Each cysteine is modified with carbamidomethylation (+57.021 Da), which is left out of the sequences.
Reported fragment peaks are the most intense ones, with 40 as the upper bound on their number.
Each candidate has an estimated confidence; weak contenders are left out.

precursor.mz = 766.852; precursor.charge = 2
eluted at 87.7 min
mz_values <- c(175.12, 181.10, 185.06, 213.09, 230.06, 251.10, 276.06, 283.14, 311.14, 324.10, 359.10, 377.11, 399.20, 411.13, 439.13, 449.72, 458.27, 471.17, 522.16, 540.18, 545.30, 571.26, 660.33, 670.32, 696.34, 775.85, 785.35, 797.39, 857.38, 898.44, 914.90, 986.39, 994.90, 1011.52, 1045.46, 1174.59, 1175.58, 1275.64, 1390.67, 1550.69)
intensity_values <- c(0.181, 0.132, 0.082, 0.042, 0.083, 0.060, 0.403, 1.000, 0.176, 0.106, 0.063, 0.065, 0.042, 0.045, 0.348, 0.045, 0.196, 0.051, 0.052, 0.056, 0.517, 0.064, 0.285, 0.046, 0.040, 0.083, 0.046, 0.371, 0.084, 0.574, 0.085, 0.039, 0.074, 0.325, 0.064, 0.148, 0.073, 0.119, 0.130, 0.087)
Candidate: ETSGLM(ox)LDVGGYM(ox)K, probability 0.90
Mods: oxidation on M6 and oxidation on M13
Chemical formula: C64H105N15O24S2
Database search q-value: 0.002
Measured neutral mass: 1531.689 Da
Order not fixed by the main ion series: E1-L5, G10-K14
Labelled peaks: 898.44 -> y8, 571.26 -> y5, 1045.46 -> y9, 785.35 -> y7, 670.32 -> y6, 449.72 -> y8++, 213.09 -> b2-H2O
Likely interfering peptide: FYCDYCDTYLTHDSPSVR/3 at m/z 766.99, with 175.12 -> y1, 311.14 -> b2, 458.27 -> y4, 471.17 -> b3, 545.30 -> y5, 660.33 -> y6, 797.39 -> y7, 1011.52 -> y9, 1174.59 -> y10, 1275.64 -> y11, 1390.67 -> y12, 1550.69 -> y13

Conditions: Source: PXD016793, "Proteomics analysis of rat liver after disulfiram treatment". Sampled organism(s): Rattus norvegicus. Experimental condition: strain: Sprague-Dawley; material: liver; treatment: none (standard diet alone); dose: 0 mg/kg body weight; medium: standard diet; time: 12 weeks. Enzyme used for proteolysis: trypsin. How were the spectra acquired? On Q Exactive, using HCD.